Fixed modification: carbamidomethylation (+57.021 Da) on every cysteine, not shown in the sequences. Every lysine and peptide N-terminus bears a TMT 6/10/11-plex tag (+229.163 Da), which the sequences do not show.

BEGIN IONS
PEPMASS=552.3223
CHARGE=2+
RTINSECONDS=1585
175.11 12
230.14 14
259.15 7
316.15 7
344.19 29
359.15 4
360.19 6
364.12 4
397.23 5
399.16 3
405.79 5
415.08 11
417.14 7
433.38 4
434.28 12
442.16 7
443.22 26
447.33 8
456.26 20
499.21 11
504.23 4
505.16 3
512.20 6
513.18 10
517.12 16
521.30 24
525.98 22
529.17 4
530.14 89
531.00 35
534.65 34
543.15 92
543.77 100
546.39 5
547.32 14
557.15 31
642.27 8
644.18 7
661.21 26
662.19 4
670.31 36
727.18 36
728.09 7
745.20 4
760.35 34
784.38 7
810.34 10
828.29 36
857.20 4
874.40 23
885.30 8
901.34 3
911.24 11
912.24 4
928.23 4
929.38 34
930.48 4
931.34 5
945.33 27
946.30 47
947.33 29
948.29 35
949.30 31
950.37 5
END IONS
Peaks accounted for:
175.11 y1 +R
434.28 y4 +GTT
547.32 y5 +L
661.21 y6 +N
760.35 y7 +V
344.19 b1 +N
443.22 b2 +V
557.15 b3 +N
670.31 b4 +L
727.18 b5 +G
828.29 b6 +T
929.38 b7 +T
259.15 y2-NH3
359.15 y3-H2O
360.19 y3-NH3
417.14 y4-NH3
644.18 y6-NH3
810.34 b6-H2O
316.15 a1
415.08 a2
642.27 a4
543.15 prec-H2O++
662.19 y6 iso1
728.09 b5 iso1
930.48 b7 iso1
Potential peptides:
#1 NVNLGTTR (prob. 0.99)
Molecular formula: C43[13C]4H83N14[15N]O15 | Calculated monoisotopic mass: 1102.6298 Da | Mass error: +0.3 ppm | Explained intensity: 42% | Backbone bonds with an ion: 7 of 7 | From protein: CLIP-associating protein 1 (Clasp1, Q80TV8) | Residues: 269-276 | Observed mass: 1102.630 Da | Order not fixed by the main ion series: none

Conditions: Source organism: Mus musculus. The sample was digested using trypsin. Fragmentation mode: CID. Fragment tolerance: 0.5 m/z.